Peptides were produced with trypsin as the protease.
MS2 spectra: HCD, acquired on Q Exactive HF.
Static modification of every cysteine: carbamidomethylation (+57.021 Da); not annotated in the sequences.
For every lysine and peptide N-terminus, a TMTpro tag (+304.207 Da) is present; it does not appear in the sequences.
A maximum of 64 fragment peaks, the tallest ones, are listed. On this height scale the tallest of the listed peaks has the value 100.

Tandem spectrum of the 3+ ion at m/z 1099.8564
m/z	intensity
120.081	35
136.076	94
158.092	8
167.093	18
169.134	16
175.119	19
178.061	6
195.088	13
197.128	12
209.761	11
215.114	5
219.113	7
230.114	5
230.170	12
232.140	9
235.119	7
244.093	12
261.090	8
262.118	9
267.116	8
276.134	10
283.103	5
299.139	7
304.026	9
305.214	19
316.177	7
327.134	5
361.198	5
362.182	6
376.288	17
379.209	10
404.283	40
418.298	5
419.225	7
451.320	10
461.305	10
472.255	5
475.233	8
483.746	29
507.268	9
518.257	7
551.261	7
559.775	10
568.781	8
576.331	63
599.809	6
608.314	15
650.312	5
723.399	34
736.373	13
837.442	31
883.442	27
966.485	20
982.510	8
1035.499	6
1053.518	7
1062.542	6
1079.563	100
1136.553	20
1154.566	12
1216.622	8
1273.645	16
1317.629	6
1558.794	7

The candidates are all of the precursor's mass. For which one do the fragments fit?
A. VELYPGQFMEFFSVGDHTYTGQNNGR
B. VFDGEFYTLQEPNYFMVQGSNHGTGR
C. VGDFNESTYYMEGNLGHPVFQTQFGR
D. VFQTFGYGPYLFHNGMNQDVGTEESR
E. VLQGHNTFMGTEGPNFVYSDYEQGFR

Which one? C, VGDFNESTYYMEGNLGHPVFQTQFGR. The counts of b and y ions that match are 3 for A, 4 for B, 20 for C, 2 for D and 4 for E.

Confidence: 0.99
Fragment assignments: Imm-F = 120.081 | Imm-Y = 136.076 | y1-NH3 = 158.092 | internal-GH-CO = 167.093 | internal-PV-CO = 169.134 | y1 = 175.119 | internal-GH = 195.088 | internal-PV = 197.128 | y2-NH3 = 215.114 | internal-QT = 230.114 | y2 = 232.140 | internal-HP = 235.119 | internal-NE = 244.093 | internal-ME = 261.090 | internal-FN = 262.118 | internal-FQ = 276.134 | internal-YY-CO = 299.139 | intact tag = 305.214 | internal-YY = 327.134 | y3-H2O = 361.198 | y3-NH3 = 362.182 | a1 = 376.288 | y3 = 379.209 | b1 = 404.283 | b2 = 461.305 | internal-PVFQ = 472.255 | y4 = 507.268 | b3 = 576.331 | y10-H2O²⁺ = 599.809 | y5 = 608.314 | b4 = 723.399 | y6 = 736.373 | b5 = 837.442 | y7 = 883.442 | b6 = 966.485 | y8 = 982.510 | b7-H2O = 1035.499 | b7 = 1053.518 | y9-NH3 = 1062.542 | y9 = 1079.563 | b8-H2O = 1136.553 | b8 = 1154.566 | y10 = 1216.622 | y11 = 1273.645 | b9 = 1317.629